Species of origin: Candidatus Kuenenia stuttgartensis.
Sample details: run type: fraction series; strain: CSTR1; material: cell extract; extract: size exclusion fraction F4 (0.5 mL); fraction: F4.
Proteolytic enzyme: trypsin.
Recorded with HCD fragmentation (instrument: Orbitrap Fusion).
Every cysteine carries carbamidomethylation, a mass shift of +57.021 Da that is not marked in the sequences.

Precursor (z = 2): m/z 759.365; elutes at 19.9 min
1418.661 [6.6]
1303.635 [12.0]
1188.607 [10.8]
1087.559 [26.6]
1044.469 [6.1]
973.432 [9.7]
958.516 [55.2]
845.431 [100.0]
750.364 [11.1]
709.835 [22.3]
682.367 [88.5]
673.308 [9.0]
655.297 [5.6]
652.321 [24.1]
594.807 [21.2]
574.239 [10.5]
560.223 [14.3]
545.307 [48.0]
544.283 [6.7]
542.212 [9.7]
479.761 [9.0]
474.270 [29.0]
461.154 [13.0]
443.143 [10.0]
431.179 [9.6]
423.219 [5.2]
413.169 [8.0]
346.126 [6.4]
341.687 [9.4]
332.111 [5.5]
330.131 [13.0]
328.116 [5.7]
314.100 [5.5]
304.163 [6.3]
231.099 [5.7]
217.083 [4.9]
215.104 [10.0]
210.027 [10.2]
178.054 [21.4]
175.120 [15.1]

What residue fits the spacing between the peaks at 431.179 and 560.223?
Here the gap is 129.044, a match for glutamate (E) with its residue mass of 129.043.

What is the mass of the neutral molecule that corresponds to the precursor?
(m/z − 1.00728) × 2 = 1516.715 Da.

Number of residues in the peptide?
The peptide is 13 residues long.

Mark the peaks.
175.120 = y1 +R | 304.163 = y2 +E | 474.270 = y4 +GI | 545.307 = y5 +A | 682.367 = y6 +H | 341.687 = y6²⁺ | 845.431 = y7 +Y | 423.219 = y7²⁺ | 958.516 = y8 +L | 479.761 = y8²⁺ | 1087.559 = y9 +E | 544.283 = y9²⁺ | 1188.607 = y10 +T | 594.807 = y10²⁺ | 1303.635 = y11 +D | 652.321 = y11²⁺ | 1418.661 = y12 +D | 709.835 = y12²⁺ | 215.104 = b2 +VD | 330.131 = b3 +D | 431.179 = b4 +T | 560.223 = b5 +E | 673.308 = b6 +L | 973.432 = b8 +YH | 1044.469 = b9 +A | 413.169 = b4-H2O | 542.212 = b5-H2O | 655.297 = b6-H2O | 750.364 = precursor-H2O²⁺ | 217.083 = internal DT | 231.099 = internal TE | 314.100 = internal DDT-H2O | 328.116 = internal DTE-H2O | 332.111 = internal DDT | 346.126 = internal DTE | 461.154 = internal DDTE

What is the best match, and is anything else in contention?
VDDTELYHAGIER (0.99)

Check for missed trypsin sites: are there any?
Count: 0.